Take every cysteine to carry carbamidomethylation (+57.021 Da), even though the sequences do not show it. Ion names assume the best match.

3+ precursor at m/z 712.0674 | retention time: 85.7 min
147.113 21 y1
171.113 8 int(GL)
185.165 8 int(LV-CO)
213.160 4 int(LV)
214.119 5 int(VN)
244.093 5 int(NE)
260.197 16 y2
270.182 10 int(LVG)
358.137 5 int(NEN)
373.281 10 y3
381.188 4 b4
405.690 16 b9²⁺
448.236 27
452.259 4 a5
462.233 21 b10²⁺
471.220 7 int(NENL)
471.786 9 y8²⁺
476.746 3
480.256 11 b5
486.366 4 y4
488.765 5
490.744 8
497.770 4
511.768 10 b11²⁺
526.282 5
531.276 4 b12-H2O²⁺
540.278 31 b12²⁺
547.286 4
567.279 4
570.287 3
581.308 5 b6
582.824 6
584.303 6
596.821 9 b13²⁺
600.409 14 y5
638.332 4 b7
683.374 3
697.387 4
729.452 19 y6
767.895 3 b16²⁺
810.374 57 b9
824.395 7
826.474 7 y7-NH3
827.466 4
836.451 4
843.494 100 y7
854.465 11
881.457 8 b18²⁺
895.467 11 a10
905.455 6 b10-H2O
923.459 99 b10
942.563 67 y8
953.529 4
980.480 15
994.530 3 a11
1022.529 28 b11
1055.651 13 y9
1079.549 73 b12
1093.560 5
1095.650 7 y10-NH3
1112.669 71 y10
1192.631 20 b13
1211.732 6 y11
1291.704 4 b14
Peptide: VGSHVTGGDLVGLVNENLLIK
Confidence: confident
Other contenders: none found
Mods: none
Molecular formula: C94H160N26O30
Calculated mass: 2133.1794 Da
Backbone bonds with an ion: 16 of 20
Protein match: H(+)-transporting two-sector ATPase (WBGene00113083, A0A2A6B2L3)
Location: 139-159
Protein's organism: Pristionchus pacificus
Residues whose order the peaks leave open: V1-H4, G8-D9

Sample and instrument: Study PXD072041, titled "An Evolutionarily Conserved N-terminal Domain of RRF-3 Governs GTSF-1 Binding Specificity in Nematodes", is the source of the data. The study covers Caenorhabditis briggsae and Pristionchus pacificus. Conditions of this sample: material: whole animals (gravid adults); genotype: wild type; treatment: IgG control (rabbit IgG); time: adult; extract: immunoprecipitation. Digest: trypsin. Instrument and fragmentation method: Q Exactive Plus, HCD.